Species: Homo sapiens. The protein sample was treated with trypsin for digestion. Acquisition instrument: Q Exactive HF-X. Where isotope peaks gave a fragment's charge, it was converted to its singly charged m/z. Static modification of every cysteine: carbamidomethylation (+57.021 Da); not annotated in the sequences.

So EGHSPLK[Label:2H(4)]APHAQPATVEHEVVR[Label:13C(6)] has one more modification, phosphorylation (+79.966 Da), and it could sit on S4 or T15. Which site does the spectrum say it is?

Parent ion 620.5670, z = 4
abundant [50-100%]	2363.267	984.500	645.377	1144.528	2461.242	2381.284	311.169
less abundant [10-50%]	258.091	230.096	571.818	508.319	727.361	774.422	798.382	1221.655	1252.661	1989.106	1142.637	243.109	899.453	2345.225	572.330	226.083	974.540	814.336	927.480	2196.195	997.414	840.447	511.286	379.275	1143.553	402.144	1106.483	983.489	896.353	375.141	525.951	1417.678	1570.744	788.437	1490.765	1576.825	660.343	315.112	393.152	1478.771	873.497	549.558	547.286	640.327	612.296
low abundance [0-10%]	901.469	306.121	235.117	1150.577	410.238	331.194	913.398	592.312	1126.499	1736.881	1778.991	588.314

Checked against y10^2 at 571.818, y10 at 1142.637 and y18 at 1989.106: S4 fits, no fit for T15. The site turns out to be S4: EGHS[Phospho]PLK[Label:2H(4)]APHAQPATVEHEVVR[Label:13C(6)].

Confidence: confident, 99%
Annotation:
ion	m/z
b3-H2O	306.12
y3	379.28
b4-H3PO4	393.15
y4	508.32
y14^3	525.95
y10^2	571.82
b17^3	612.30
y5	645.38
y6	774.42
y7	873.50
y8	974.54
y10	1142.64
y11-H2O	1252.66
b13-NH3	1417.68
y13	1478.77
b17-H3PO4	1736.88
y16	1778.99
y18	1989.11